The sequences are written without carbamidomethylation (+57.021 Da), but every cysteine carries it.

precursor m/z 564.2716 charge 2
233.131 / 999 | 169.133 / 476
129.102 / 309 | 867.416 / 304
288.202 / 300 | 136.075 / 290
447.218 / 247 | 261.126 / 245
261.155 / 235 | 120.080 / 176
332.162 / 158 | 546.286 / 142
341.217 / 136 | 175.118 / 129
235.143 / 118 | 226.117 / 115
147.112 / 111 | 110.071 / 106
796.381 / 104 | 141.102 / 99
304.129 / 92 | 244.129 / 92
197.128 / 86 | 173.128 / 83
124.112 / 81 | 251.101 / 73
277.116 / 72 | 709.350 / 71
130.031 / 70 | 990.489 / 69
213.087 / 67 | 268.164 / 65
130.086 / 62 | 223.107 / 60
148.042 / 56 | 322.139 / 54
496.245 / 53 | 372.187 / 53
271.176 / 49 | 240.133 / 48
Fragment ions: {"147.11": "y1+ +K", "261.16": "y2+ +N", "447.22": "y4+ +GE", "546.29": "y5+ +V", "709.35": "y6+ +Y", "796.38": "y7+ +S", "867.42": "y8+ +A", "261.13": "b2+ +M(ox)I", "332.16": "b3+ +A", "129.10": "y1-H2O+", "130.09": "y1-NH3+", "244.13": "y2-NH3+", "372.19": "y3-H2O+", "197.13": "b2-CH4SO+", "268.16": "b3-CH4SO+", "233.13": "a2+", "223.11": "internal SY-CO", "251.10": "internal SY", "304.13": "internal ASY-H2O", "322.14": "internal ASY", "136.08": "imm(Y)"}
Rank 1: M(ox)IASYVGENK
Est. probability: 0.99
Modified residues: oxidation on M1 | Calculated mass: 1126.5329 Da | Precursor mass error: -3.7 ppm | Bonds covered: 7 of 9 | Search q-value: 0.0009

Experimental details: The proteins were cleaved with trypsin. Mass spectrometer Q Exactive, fragmentation HCD.